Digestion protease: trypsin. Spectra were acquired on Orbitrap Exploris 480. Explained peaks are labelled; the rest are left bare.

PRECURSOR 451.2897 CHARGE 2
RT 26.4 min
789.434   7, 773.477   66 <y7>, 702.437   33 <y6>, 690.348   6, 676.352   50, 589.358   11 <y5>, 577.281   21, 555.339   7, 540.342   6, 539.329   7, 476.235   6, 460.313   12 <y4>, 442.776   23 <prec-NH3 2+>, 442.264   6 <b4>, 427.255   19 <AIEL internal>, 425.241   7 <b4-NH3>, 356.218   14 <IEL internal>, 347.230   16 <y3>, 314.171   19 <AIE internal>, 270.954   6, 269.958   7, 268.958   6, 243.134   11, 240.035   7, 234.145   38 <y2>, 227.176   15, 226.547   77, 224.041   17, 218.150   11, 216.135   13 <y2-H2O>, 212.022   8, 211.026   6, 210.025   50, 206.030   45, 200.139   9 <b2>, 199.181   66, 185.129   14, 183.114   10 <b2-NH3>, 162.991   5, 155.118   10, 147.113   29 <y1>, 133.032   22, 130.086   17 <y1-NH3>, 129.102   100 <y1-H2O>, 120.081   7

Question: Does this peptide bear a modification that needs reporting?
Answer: None to report.

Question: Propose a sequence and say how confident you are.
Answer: KAIELLSK 0.99

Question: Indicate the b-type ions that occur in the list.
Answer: b2 and b4.

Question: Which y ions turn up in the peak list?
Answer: y1, y2, y3, y4, y5, y6 and y7.